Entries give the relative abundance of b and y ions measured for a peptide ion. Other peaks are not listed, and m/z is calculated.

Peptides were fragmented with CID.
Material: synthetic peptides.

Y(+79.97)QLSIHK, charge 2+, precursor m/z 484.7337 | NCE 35
147.11 : 80 <y1>
284.17 : 240 <y2>
363.22 : 150 <y6++>
372.10 : 690 <b2>
397.26 : 130 <y3>
411.68 : 10 <b6++>
572.21 : 60 <b4>
597.37 : 1000 <y5>
685.30 : 20 <b5>
725.43 : 40 <y6>
822.35 : 440 <b6>

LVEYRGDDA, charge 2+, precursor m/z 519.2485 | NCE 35
205.08 : 20 <y2>
213.16 : 210 <b2>
320.11 : 10 <y3>
331.19 : 20 <b5++>
342.20 : 60 <b3>
377.13 : 20 <y4>
413.17 : 130 <y7++>
417.21 : 40 <b7++>
462.71 : 40 <y8++>
474.72 : 180 <b8++>
505.27 : 30 <b4>
533.23 : 30 <y5>
661.37 : 100 <b5>
696.29 : 190 <y6>
718.39 : 20 <b6>
825.34 : 1000 <y7>
833.42 : 50 <b7>
924.41 : 40 <y8>

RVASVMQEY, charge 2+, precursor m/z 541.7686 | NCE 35
182.08 : 240 <y1>
256.18 : 40 <b2>
311.12 : 170 <y2>
322.68 : 30 <b6++>
327.21 : 90 <b3>
386.71 : 100 <b7++>
414.25 : 80 <b4>
439.18 : 180 <y3>
451.23 : 1000 <b8++>
513.31 : 600 <b5>
570.22 : 250 <y4>
644.35 : 390 <b6>
669.29 : 40 <y5>
756.32 : 60 <y6>
772.41 : 660 <b7>
827.36 : 20 <y7>
901.46 : 650 <b8>

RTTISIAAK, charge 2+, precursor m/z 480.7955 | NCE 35
147.11 : 120 <y1>
201.64 : 40 <y4++>
218.15 : 220 <y2>
289.19 : 190 <y3>
336.71 : 40 <b6++>
359.20 : 10 <b3>
372.22 : 180 <b7++>
402.27 : 50 <y4>
407.74 : 40 <b8++>
472.29 : 710 <b4>
489.30 : 40 <y5>
559.32 : 140 <b5>
602.39 : 50 <y6>
672.40 : 480 <b6>
703.43 : 70 <y7>
743.44 : 850 <b7>
804.48 : 90 <y8>
814.48 : 1000 <b8>

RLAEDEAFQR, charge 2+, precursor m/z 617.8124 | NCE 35
175.12 : 20 <y1>
270.19 : 20 <b2>
303.18 : 20 <y2>
341.23 : 30 <b3>
450.25 : 30 <y3>
470.27 : 170 <b4>
521.28 : 380 <y4>
585.30 : 1000 <b5>
650.33 : 880 <y5>
714.34 : 270 <b6>
765.35 : 180 <y6>
785.38 : 210 <b7>
894.40 : 40 <y7>
932.45 : 170 <b8>
965.43 : 110 <y8>
1060.51 : 160 <b9>
1078.52 : 160 <y9>

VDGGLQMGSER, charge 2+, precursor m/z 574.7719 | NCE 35
175.12 : 30 <y1>
215.10 : 110 <b2>
272.12 : 30 <b3>
304.16 : 50 <y2>
329.15 : 30 <b4>
354.16 : 20 <y6++>
391.19 : 120 <y3>
410.70 : 20 <y7++>
442.23 : 190 <b5>
448.22 : 710 <y4>
467.72 : 310 <y9++>
525.24 : 150 <y10++>
579.26 : 470 <y5>
701.33 : 210 <b7>
707.31 : 1000 <y6>
758.35 : 50 <b8>
820.40 : 140 <y7>
845.38 : 20 <b9>
877.42 : 90 <y8>
934.44 : 420 <y9>
974.42 : 30 <b10>
1049.47 : 80 <y10>

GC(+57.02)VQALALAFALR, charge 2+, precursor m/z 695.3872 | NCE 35
218.06 : 40 <b2>
288.20 : 170 <y2>
317.13 : 80 <b3>
359.24 : 300 <y3>
445.19 : 60 <b4>
473.30 : 20 <y9++>
506.31 : 1000 <y4>
516.22 : 210 <b5>
537.33 : 30 <y10++>
577.35 : 770 <y5>
586.86 : 130 <y11++>
629.31 : 440 <b6>
666.88 : 290 <y12++>
690.43 : 340 <y6>
700.34 : 20 <b7>
761.47 : 740 <y7>
813.43 : 550 <b8>
874.55 : 470 <y8>
884.47 : 760 <b9>
945.59 : 360 <y9>
1031.53 : 270 <b10>
1073.65 : 280 <y10>
1102.57 : 220 <b11>
1172.71 : 90 <y11>
1215.66 : 130 <b12>

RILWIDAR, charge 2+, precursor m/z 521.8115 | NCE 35
175.12 : 60 <y1>
246.16 : 640 <y2>
361.18 : 10 <y3>
383.28 : 20 <b3>
434.76 : 30 <b7++>
443.76 : 20 <y7++>
474.27 : 30 <y4>
569.36 : 30 <b4>
660.35 : 30 <y5>
682.44 : 70 <b5>
773.43 : 40 <y6>
797.47 : 1000 <b6>
868.50 : 70 <b7>
886.51 : 80 <y7>

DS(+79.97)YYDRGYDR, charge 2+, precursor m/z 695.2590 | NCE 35
290.15 : 10 <y2>
333.67 : 150 <y5++>
446.10 : 20 <b3>
453.21 : 10 <y3>
472.71 : 110 <y7++>
510.23 : 50 <y4>
554.25 : 590 <y8++>
637.75 : 1000 <y9++>
666.33 : 200 <y5>
724.19 : 60 <b5>
781.36 : 30 <y6>
1215.40 : 90 <b9>